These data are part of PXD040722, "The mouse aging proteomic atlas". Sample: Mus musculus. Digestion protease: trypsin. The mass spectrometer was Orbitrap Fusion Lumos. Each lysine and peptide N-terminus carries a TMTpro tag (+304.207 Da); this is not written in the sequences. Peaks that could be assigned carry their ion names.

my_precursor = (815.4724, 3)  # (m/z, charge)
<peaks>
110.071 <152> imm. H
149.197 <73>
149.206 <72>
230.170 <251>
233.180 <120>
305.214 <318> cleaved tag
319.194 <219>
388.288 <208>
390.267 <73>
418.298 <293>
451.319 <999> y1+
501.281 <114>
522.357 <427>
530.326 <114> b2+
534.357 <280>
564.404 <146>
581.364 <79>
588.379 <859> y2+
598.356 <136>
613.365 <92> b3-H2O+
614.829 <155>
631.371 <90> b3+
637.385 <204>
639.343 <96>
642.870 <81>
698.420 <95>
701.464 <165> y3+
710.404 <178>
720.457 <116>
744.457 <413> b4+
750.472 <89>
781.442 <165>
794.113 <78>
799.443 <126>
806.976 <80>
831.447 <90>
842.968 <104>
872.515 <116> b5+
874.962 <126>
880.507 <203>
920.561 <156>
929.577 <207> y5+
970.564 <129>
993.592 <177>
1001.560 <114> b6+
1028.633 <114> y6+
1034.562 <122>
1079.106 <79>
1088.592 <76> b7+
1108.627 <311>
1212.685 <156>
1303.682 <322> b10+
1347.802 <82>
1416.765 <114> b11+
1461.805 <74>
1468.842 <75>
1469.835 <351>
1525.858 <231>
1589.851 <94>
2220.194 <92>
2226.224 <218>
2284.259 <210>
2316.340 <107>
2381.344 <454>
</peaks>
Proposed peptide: PQTIQESTGGIVEVLHK
Confidence: 0.99
Modifications: only the fixed ones; Molecular formula: C96[13C]14H184N24[15N]4O33; Calculated monoisotopic mass: 2443.3932 Da; Intensity explained: 36%; Protein: Peroxisomal multifunctional enzyme type 2 (Hsd17b4, P51660); Neutral mass: 2443.395 Da